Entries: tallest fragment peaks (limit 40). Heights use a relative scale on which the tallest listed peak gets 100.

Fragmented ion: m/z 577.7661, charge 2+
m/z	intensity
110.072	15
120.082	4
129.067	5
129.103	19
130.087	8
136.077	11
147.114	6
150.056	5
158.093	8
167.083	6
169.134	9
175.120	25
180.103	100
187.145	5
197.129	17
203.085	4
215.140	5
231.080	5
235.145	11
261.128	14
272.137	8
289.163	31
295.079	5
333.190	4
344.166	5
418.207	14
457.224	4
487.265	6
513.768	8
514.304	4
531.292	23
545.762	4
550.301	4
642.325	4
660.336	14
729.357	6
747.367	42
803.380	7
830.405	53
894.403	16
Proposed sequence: LM(+15.99)M(+15.99)SELENR
Certainty: 99%
PTMs: oxidation on M2 and oxidation on M3 | Elemental formula: C45H79N13O18S2 | Theoretical neutral mass: 1153.5107 Da | Precursor error: +6.0 ppm | Explained intensity: 52% | Cleavages seen: 7 of 8 | Source protein: Adenylate kinase 4, mitochondrial (AK4, P27144) | Residues: 72-80 | Organism: Homo sapiens | Observed mass: 1153.518 Da
Peak labels: y1 175.120 | y2 289.163 | y3 418.207 | y4 531.292 | y5 660.336 | y6 747.367 | y7 894.403 | b2 261.128 | y1-NH3 158.093 | y2-NH3 272.137 | y5-H2O 642.325 | y6-H2O 729.357 | y7-CH4SO 830.405 | b2-CH4SO 197.129 | b3-CH4SO 344.166 | prec-CH4SO++ 545.762

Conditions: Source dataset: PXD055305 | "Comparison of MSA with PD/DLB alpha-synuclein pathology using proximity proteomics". Sample source (organism): Homo sapiens. The study compares alpha-synuclein interactomes in post-mortem brain from multiple system atrophy and Parkinson's disease/dementia with Lewy bodies. It uses in-situ proximity labelling (biotinylation by antibody recognition, BAR) with antibodies against phosphorylated serine 129 alpha-synuclein (aggregates) or total alpha-synuclein, plus an antibody-omission control, on pooled forebrain (caudate/putamen) and midbrain sections. Experimental condition: material: post-mortem brain sections (striatum and midbrain, pooled); extract: streptavidin bead capture of BAR-biotinylated proteins. Proteolysis: trypsin. Acquisition: HCD on Orbitrap Fusion.